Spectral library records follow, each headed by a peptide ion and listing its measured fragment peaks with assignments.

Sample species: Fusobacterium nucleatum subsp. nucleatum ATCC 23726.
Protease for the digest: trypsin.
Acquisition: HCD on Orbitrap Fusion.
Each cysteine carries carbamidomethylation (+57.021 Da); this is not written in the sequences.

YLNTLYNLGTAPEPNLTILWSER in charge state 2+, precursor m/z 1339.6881
1455.76 100.0 (y12 isotope)
1454.76 84.3 (y12)
1228.67 58.2 (y10)
391.20 47.0 (b3)
1683.87 39.8 (y15)
690.36 37.4 (y5)
277.15 34.9 (b2)
1525.80 29.5 (y13)
173.45 27.5
474.24 27.0 (b4-H2O)
249.16 26.6 (a2)
1017.57 25.2 (y8)
577.27 24.4 (y4)
175.12 23.0 (y1)
227.10 22.5 (int(PE))
311.17 22.1 (int(LNT-H2O))
329.18 21.4 (int(LNT))
216.10 20.5 (int(NT))
492.25 19.8 (b4)
995.54 17.2
173.46 16.7
228.13 14.6 (int(LN))
278.11 14.1 (int(YN))
605.33 13.8 (b5)
1627.84 13.8
587.32 13.7 (b5-H2O)
904.49 12.2 (y7)
1912.00 11.7
1796.96 11.2 (y16)
215.14 11.0 (int(TL))
198.09 10.1 (int(NT-H2O))
588.31 10.1
312.16 9.9
212.10 9.9 (int(PN))
803.44 9.8 (y6)
560.31 9.5
1626.85 9.4 (y14)
187.14 9.1 (int(TL-CO))
447.22 9.0
459.26 8.9
542.30 8.7
391.24 8.5
345.22 8.2
284.16 7.6
504.28 7.3 (int(LYNL))
475.22 7.0 (b4-NH3)
408.22 6.9
424.26 6.8
1666.84 6.7 (y15-NH3)
325.19 6.7 (int(PNL))
1358.71 6.6
1893.96 6.6 (y17-NH3)
702.34 6.5
317.22 6.4
720.37 6.4
751.37 6.4 (b6-NH3)
200.14 6.3 (int(LN-CO))
1448.78 6.3
346.18 6.3
454.23 6.3 (int(EPNL))
865.41 6.2 (b7-NH3)
551.28 6.1 (int(PEPNL))
395.20 6.1
1911.01 5.9 (y17)
Confidence in the match: 90%

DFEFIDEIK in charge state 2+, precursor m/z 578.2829
235.11 100.0 (a2)
187.14 27.6
120.08 27.0 (immonium F)
263.10 17.5 (b2)
260.20 15.9 (y2)
504.27 13.3 (y4)
147.11 12.9 (y1)
245.08 12.6 (int(DE))
358.16 11.9 (int(IDE))
175.09 11.3
764.42 10.3 (y6)
617.35 9.0 (y5)
505.23 8.5 (int(EFID))
277.12 8.0 (int(FE))
371.23 8.0 (y3-H2O)
233.17 7.2 (int(FI-CO))
129.10 7.0 (y1-H2O)
376.19 6.8 (int(FID))
217.10 6.8
893.46 6.7 (y7)
249.12 6.5 (int(FE-CO))
392.15 6.2 (b3)
229.12 6.0 (int(ID))
130.09 5.9 (y1-NH3)
136.08 5.6
261.16 4.8 (int(FI))
389.24 4.4 (y3)
190.09 4.4
215.14 3.6 (int(EI-CO))
487.22 3.5
245.09 3.3 (b2-H2O)
634.27 3.1
372.19 3.1 (int(EFI-H2O))
231.11 3.1
158.09 3.0
130.07 3.0
875.45 2.9 (y7-H2O)
477.24 2.8
172.08 2.7
218.08 2.3
259.11 2.0 (int(FE-H2O))
142.12 1.9
521.19 1.8
173.46 1.7
330.17 1.7
242.19 1.7 (y2-H2O)
173.45 1.6
867.54 1.6
390.20 1.6 (int(EFI))
533.31 1.4
110.07 1.4
754.45 1.4
641.37 1.4
199.18 1.4
606.28 1.4
423.26 1.3
616.26 1.2
776.41 1.2
243.13 1.2 (int(EI))
581.27 1.2
141.07 1.2
374.12 1.2
143.12 1.2
197.13 1.1
Confidence in the match: 99%